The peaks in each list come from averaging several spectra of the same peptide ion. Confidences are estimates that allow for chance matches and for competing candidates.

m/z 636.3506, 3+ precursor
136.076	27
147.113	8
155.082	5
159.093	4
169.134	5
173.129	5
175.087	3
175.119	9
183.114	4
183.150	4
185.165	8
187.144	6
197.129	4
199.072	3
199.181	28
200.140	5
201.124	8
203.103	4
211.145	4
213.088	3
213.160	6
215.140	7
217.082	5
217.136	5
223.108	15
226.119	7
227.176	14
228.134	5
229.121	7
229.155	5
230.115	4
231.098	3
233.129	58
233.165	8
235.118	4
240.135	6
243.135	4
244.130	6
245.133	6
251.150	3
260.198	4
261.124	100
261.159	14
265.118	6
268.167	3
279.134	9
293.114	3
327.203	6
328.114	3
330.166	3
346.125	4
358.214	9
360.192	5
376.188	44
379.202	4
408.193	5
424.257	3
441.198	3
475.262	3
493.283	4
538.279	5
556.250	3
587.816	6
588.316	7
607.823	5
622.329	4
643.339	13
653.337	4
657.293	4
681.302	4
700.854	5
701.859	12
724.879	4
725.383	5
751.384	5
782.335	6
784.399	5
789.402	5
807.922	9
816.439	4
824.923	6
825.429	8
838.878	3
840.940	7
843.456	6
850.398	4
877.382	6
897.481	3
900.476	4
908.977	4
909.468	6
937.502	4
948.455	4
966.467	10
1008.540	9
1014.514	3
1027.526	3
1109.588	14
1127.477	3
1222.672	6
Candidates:
1. ILLDTELTAEQEKYLK [very high]
Mods: none | Formula: C86H143N19O29 | Calculated monoisotopic mass: 1906.0299 Da | Backbone bonds with an ion: 9 of 15 | From protein: Aerobic respiration control sensor protein ArcB (arcB, P0AEC3) | Location: 307-322 | Species: Escherichia coli | Residues whose order the peaks leave open: D4-E6, E10-Y14
Matched peaks:
147.113,y1
260.198,y2
937.502,y7
1008.540,y8
1109.588,y9
1222.672,y10
784.399,y13(2+)
840.940,y14(2+)
897.481,y15(2+)
227.176,b2
199.181,a2
136.076,immonium Y

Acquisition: This sample is of Escherichia coli origin. Acquired with HCD fragmentation.